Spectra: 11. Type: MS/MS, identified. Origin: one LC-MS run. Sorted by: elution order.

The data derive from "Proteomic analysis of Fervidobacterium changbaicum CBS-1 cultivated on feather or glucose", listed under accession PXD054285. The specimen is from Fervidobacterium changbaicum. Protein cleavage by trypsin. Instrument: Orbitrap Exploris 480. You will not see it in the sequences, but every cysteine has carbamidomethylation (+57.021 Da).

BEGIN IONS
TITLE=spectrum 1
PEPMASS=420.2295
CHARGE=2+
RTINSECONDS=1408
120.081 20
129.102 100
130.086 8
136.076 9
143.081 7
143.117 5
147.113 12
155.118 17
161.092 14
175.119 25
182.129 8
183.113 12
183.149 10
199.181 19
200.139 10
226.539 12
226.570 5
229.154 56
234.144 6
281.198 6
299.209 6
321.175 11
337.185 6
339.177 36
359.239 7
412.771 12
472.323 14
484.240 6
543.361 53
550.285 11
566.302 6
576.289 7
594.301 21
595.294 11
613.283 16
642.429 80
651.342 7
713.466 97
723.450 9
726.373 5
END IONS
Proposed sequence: LIEYSSK (confidence 90%)
Precursor error: +1.0 ppm
Matched intensity: 25%
Bond coverage: 6 of 6
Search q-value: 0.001
Order not shown by the fragments: none
Fragment annotation:
129.102 → y(1)-H2O
130.086 → y(1)-NH3
136.076 → imm Y
147.113 → y(1)
199.181 → a(2)
234.144 → y(2)
321.175 → y(3)
484.240 → y(4)
613.283 → y(5)
726.373 → y(6)

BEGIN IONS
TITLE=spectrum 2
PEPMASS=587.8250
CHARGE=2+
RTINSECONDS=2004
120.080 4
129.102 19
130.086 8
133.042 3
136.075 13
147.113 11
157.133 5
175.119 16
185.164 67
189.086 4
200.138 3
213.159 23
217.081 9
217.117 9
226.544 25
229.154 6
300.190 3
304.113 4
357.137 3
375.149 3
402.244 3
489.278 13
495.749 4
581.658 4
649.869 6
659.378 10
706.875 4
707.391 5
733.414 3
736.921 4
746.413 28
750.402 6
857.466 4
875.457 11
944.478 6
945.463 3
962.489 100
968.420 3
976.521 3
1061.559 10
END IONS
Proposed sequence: IVSESAVSAGVR (confidence 99%)
Precursor error: +0.1 ppm
Matched intensity: 67%
Bond coverage: 8 of 11
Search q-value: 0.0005
Order not shown by the fragments: A6-V7, A9-V11
Fragment annotation:
175.119 → y(1)
185.164 → a(2)
189.086 → int SE-CO
213.159 → b(2)
217.081 → int SE
300.190 → b(3)
304.113 → int SES
375.149 → int SESA
402.244 → y(4)
489.278 → y(5)
659.378 → y(7)
746.413 → y(8)
875.457 → y(9)
944.478 → y(10)-H2O
945.463 → y(10)-NH3
962.489 → y(10)
1061.559 → y(11)

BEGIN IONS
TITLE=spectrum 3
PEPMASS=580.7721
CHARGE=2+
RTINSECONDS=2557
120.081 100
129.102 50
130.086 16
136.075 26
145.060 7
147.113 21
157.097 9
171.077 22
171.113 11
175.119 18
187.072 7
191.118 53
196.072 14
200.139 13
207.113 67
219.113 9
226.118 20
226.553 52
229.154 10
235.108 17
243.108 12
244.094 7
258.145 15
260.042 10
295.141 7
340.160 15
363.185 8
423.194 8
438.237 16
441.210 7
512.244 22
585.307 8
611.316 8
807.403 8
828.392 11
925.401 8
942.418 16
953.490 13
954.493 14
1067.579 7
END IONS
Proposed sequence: AFNNEFYQK (confidence 99%)
Precursor error: -0.2 ppm
Matched intensity: 44%
Bond coverage: 5 of 8
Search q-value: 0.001
Order not shown by the fragments: A1-F2, N4-E5, Y7-Q8
Fragment annotation:
120.081 → imm F
129.102 → y(1)-H2O
130.086 → y(1)-NH3
136.075 → imm Y
147.113 → y(1)
191.118 → a(2)
219.113 → b(2)
258.145 → y(2)-NH3
438.237 → y(3)
585.307 → y(4)
828.392 → y(6)
925.401 → y(7)-NH3

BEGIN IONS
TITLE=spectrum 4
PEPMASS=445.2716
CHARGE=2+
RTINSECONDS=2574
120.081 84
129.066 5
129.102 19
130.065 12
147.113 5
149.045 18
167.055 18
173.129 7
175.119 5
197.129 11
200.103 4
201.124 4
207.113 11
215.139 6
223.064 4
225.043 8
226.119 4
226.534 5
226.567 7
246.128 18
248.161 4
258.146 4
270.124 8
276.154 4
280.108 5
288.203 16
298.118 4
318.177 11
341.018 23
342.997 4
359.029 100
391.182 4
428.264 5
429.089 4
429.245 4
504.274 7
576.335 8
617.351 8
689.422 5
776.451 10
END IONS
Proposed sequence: ISISAGITK (confidence 90%)
Precursor error: +0.7 ppm
Matched intensity: 12%
Bond coverage: 5 of 8
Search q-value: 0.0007
Order not shown by the fragments: S4-I7
Fragment annotation:
129.102 → y(1)-H2O
147.113 → y(1)
173.129 → a(2)
201.124 → b(2)
248.161 → y(2)
576.335 → y(6)
689.422 → y(7)
776.451 → y(8)

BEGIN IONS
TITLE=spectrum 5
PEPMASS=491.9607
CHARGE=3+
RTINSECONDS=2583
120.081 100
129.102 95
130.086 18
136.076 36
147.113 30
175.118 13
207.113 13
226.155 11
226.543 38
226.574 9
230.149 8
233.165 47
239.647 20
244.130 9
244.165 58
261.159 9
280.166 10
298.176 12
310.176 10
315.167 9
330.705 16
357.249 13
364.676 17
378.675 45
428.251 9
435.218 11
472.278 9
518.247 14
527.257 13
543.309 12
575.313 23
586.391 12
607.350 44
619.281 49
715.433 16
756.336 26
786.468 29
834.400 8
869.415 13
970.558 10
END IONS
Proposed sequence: FIKDAIAETKLPK (confidence 99%)
Precursor error: +0.0 ppm
Matched intensity: 55%
Bond coverage: 9 of 12
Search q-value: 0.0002
Order not shown by the fragments: F1-I2, D4-A5, T9-K10
Fragment annotation:
120.081 → imm F
129.102 → y(1)-H2O
130.086 → y(1)-NH3
147.113 → y(1)
226.155 → y(2)-H2O
230.149 → int TK
233.165 → a(2)
244.130 → b(4)-NH3²⁺
244.165 → y(2)
261.159 → b(2)
315.167 → int KDA
357.249 → y(3)
428.251 → int IKDA
472.278 → int ETKL
543.309 → y(10)²⁺
575.313 → b(5)
586.391 → y(5)
715.433 → y(6)
786.468 → y(7)

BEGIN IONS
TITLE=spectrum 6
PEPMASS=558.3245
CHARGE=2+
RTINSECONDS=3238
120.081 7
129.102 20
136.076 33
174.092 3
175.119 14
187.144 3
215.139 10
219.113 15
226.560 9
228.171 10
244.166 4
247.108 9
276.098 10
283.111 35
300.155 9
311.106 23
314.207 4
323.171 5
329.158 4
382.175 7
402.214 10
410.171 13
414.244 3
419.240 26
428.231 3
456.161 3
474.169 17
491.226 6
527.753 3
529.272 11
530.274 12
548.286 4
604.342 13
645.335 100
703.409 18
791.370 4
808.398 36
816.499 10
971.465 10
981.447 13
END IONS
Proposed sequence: ADIIVTATGVR (confidence 90%)
Precursor error: -0.2 ppm
Matched intensity: 12%
Bond coverage: 4 of 10
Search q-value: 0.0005
Order not shown by the fragments: A1-I3, T6-V10
Fragment annotation:
175.119 → y(1)
300.155 → b(3)
414.244 → y(4)-H2O
604.342 → y(6)
703.409 → y(7)
816.499 → y(8)

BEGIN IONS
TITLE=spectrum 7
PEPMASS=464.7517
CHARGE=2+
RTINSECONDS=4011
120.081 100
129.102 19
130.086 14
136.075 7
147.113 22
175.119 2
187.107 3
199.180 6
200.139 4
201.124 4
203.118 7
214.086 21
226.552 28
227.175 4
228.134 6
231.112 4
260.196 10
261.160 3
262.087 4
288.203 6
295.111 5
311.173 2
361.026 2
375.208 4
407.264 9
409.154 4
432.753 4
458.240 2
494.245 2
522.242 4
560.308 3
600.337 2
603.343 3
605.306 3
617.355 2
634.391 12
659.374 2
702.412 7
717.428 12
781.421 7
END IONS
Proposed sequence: FM[+15.9949]NLFLK (confidence 99%)
Precursor error: +0.0 ppm
Matched intensity: 69%
Bond coverage: 6 of 6
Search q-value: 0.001
Order not shown by the fragments: none
Fragment annotation:
120.081 → imm F
129.102 → y(1)-H2O
130.086 → y(1)-NH3
147.113 → y(1)
200.139 → int NL-CO
228.134 → int NL
231.112 → b(2)-CH4SO
260.196 → y(2)
261.160 → int LF
262.087 → int M[+15.9949]N
295.111 → b(2)
407.264 → y(3)
409.154 → b(3)
432.753 → parent-CH4SO²⁺
458.240 → b(4)-CH4SO
494.245 → a(4)
522.242 → b(4)
605.306 → b(5)-CH4SO
634.391 → y(5)
717.428 → y(6)-CH4SO
781.421 → y(6)

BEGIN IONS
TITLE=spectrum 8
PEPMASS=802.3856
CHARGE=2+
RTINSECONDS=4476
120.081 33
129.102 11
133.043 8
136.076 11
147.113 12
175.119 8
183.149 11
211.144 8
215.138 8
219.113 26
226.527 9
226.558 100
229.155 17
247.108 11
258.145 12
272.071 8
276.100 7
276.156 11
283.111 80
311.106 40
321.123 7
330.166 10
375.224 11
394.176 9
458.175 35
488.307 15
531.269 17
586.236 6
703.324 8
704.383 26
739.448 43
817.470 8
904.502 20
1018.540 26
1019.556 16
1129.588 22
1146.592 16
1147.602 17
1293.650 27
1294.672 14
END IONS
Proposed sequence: M[+15.9949]YFQNSISELVEK (confidence 99%)
Precursor error: -2.1 ppm
Matched intensity: 56%
Bond coverage: 10 of 12
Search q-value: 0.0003
Order not shown by the fragments: M1-Y2, S8-E9
Fragment annotation:
120.081 → imm F
129.102 → y(1)-H2O
136.076 → imm Y
147.113 → y(1)
247.108 → b(2)-CH4SO
258.145 → y(2)-H2O
276.156 → y(2)
283.111 → a(2)
311.106 → b(2)
330.166 → int ISE
375.224 → y(3)
394.176 → b(3)-CH4SO
458.175 → b(3)
488.307 → y(4)
586.236 → b(4)
704.383 → y(6)
817.470 → y(7)
904.502 → y(8)
1018.540 → y(9)
1129.588 → y(10)-NH3
1146.592 → y(10)
1147.602 → y(10) M+1

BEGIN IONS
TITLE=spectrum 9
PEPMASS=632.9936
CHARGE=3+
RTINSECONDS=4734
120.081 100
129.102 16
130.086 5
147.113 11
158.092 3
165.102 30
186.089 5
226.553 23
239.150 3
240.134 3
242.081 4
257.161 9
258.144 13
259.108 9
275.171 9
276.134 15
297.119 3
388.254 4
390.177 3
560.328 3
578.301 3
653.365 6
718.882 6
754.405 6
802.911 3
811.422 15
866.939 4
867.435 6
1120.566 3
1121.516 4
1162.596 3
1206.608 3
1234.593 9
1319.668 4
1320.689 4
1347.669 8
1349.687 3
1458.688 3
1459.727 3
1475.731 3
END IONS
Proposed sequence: FQNAMGELRDFSLIQK (confidence 99%)
Precursor error: +1.4 ppm
Matched intensity: 65%
Bond coverage: 8 of 15
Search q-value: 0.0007
Order not shown by the fragments: F1-Q2, G6-E7, L8-L13
Fragment annotation:
120.081 → imm F
129.102 → y(1)-H2O
130.086 → y(1)-NH3
147.113 → y(1)
158.092 → int NA-CO
186.089 → int NA
257.161 → y(2)-H2O
258.144 → y(2)-NH3
259.108 → b(2)-NH3
275.171 → y(2)
276.134 → b(2)
388.254 → y(3)
390.177 → b(3)
560.328 → y(9)²⁺
653.365 → y(11)²⁺
718.882 → y(12)²⁺
754.405 → y(13)²⁺
811.422 → y(14)²⁺

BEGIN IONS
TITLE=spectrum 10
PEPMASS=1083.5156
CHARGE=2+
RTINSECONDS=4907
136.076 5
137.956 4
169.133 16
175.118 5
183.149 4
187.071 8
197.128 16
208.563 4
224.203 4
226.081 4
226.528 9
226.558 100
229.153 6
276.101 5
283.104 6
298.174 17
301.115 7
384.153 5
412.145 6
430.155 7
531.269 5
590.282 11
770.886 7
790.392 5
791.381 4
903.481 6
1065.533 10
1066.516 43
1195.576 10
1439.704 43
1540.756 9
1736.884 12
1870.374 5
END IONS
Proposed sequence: ENGEPVTPFYEITVEGGEAK (confidence 90%)
Precursor error: +0.1 ppm
Matched intensity: 38%
Bond coverage: 8 of 19
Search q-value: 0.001
Order not shown by the fragments: E1-G3, P5-V6, P8-F9, Y10-E11, T13-V14, E15-K20
Fragment annotation:
136.076 → imm Y
226.081 → b(2)-H2O
283.104 → b(3)-H2O
298.174 → int PVT
301.115 → b(3)
412.145 → b(4)-H2O
430.155 → b(4)
590.282 → y(6)
770.886 → y(14)²⁺
790.392 → y(8)
903.481 → y(9)
1195.576 → y(11)
1439.704 → y(13)
1540.756 → y(14)
1736.884 → y(16)

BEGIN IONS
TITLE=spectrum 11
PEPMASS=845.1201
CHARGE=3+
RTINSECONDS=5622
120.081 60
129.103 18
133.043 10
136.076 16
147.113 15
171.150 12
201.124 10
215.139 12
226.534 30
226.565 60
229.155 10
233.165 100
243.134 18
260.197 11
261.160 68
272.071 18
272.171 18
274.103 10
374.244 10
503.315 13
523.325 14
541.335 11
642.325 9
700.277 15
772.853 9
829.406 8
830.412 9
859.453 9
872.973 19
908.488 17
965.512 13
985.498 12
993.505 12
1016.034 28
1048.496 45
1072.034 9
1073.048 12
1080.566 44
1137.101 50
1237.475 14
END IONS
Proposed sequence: FIIETNAGNTVREGMGNIITAALK (confidence 90%)
Precursor error: +0.6 ppm
Matched intensity: 55%
Bond coverage: 8 of 23
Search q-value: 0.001
Order not shown by the fragments: F1-I2, E4-T5, G8-I19, T20-A22
Fragment annotation:
120.081 → imm F
129.103 → y(1)-H2O
147.113 → y(1)
201.124 → int TV
215.139 → int IT
233.165 → a(2)
243.134 → int IE
260.197 → y(2)
261.160 → b(2)
374.244 → b(3)
503.315 → y(5)
829.406 → b(8)-NH3
872.973 → y(17)²⁺
908.488 → y(18)²⁺
965.512 → y(19)²⁺
1080.566 → y(21)²⁺
1137.101 → y(22)²⁺